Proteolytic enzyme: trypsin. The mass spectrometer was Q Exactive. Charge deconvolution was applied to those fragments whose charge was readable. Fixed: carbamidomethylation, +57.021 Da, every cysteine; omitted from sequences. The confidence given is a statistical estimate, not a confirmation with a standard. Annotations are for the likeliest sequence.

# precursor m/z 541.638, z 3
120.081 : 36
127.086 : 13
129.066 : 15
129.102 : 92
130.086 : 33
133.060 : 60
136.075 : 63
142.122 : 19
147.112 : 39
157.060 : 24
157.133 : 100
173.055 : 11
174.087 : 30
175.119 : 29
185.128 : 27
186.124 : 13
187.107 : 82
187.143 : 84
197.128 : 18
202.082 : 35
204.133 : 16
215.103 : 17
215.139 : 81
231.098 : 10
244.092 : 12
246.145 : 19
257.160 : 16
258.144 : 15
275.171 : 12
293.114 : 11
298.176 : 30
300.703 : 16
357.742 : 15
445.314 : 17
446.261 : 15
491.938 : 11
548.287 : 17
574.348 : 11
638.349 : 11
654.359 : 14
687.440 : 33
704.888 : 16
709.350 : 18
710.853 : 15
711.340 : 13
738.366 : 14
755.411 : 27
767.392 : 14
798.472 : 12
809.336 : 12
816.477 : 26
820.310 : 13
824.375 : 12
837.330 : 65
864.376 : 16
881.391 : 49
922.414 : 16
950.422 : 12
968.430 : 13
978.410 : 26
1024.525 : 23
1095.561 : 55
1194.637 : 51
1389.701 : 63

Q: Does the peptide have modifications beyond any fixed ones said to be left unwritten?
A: The answer is no.

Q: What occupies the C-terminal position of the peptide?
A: Residue: lysine (K).

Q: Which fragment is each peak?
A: 129.10 is y1-H2O, 187.14 is a2, 215.14 is b2, 136.08 is imm(Y), 1095.56 is y9, 1194.64 is y10, 147.11 is y1, 130.09 is y1-NH3, 298.18 is b3-H2O, 755.41 is y13++, 1024.53 is y8, 197.13 is b2-H2O, 548.29 is y9++, 257.16 is y2-H2O, 704.89 is y12++, 258.14 is y2-NH3, 767.39 is y6, 654.36 is y11++, 275.17 is y2, 638.35 is y5

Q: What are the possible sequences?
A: ITTLVAEKESYIQK - firm, 99%

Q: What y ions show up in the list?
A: y1, y2, y5, y6, y8, y9, y10, y11, y12 and y13.

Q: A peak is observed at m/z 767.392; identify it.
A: The annotation at m/z 767.392 is y6, which stands for the last 6 residues (ESYIQK), charge 1+.

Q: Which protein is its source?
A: MAR-binding filament-like protein 1 (MFP1, Q9LW85), residues 348 to 361; the same sequence is also encoded elsewhere (other genes: 2).